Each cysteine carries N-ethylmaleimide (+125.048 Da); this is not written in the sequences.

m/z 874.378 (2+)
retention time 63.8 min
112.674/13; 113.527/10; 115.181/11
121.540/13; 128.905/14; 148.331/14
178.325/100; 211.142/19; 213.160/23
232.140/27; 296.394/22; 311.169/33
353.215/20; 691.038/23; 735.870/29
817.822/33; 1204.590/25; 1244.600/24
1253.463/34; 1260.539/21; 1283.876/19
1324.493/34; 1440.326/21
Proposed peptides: {"LPAAAAGDM[+15.9949]CMCTVK": "low", "LPAAAAGDMCM[+15.9949]CTVK": "low"}
The site of the modification is ambiguous.
Source protein: 60S ribosomal protein l23 (FGENESH: predicted gene_9.274, A0A061AUT5)
Observed mass: 1746.741 Da
Fragment matches under the best match: 1253.46 [y9], 1324.49 [y10], 817.82 [y14(2+)], 211.14 [b2], 353.22 [b4], 311.17 [internal-PAAA]

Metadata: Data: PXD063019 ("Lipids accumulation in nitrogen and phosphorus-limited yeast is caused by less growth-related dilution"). Species in the dataset: Yarrowia lipolytica and Rhodotorula toruloides. Experimental condition: strain: IFO0880; material: cells; method: label-free data-dependent acquisition, Orbitrap Fusion Lumos. Protein digestion was performed with trypsin. Fragmentation mode: HCD.